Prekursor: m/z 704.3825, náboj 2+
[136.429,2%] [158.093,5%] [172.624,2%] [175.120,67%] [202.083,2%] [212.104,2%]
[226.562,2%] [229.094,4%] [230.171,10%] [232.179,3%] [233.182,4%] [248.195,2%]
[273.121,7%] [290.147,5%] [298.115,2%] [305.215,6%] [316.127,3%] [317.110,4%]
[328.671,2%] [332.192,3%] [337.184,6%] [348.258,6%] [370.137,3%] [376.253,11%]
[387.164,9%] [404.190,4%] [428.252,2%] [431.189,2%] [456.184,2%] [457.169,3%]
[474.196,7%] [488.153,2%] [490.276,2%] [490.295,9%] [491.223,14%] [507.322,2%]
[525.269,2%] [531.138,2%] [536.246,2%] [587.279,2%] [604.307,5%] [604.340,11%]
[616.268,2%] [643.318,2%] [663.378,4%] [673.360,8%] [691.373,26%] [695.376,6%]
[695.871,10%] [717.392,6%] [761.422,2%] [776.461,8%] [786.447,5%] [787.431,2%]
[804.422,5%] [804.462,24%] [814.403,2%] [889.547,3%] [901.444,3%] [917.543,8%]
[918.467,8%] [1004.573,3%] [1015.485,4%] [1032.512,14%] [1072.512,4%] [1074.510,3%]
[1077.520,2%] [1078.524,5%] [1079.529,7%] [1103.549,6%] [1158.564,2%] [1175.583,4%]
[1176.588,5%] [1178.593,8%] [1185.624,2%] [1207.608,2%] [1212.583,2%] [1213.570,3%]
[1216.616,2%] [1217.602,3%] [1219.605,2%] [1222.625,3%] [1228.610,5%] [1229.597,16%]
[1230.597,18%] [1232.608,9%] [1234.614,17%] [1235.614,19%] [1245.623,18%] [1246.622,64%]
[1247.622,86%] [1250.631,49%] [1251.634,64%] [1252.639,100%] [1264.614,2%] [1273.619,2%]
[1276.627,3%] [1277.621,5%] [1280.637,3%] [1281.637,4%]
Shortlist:
  [+304.2071]-ANNSLISNDR, probability 0.99
Mods: a TMTpro tag on the N-terminus
Chemical formula: C51[13C]7H99N17[15N]2O21
Monoisotopic mass: 1406.7438 Da
Backbone bonds with an ion: 9 of 9
Organism: Mus musculus
Precursor neutral mass: 1406.750 Da
Residues the ladder does not order: none
Fragment annotation:
158.093: y1-NH3+
175.120: y1+
273.121: y2-NH3+
290.147: y2+
298.115: internal-NNS-H2O
305.215: tag ion
316.127: internal-NNS
317.110: internal-SND
348.258: a1+
376.253: b1+
387.164: y3-NH3+
404.190: y3+
428.252: internal-NSLI
474.196: y4-NH3+
490.295: b2+
491.223: y4+
587.279: y5-NH3+
604.307: y5+
604.340: b3+
663.378: a4+
673.360: b4-H2O+
691.373: b4+
695.376: prec-H2O++
695.871: prec-NH3++
717.392: y6+
776.461: a5+
786.447: b5-H2O+
787.431: b5-NH3+
804.422: y7+
804.462: b5+
889.547: a6+
901.444: y8-NH3+
917.543: b6+
918.467: y8+
1004.573: b7+
1015.485: y9-NH3+
1032.512: y9+
1216.616: b9-NH3+

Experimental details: Organism(s): Mus musculus. Conditions of this sample: run type: fraction series; material: hippocampus; fraction: 34. The digest was prepared with trypsin. The fragmentation method was HCD, and the measurements were made on Orbitrap Exploris 480.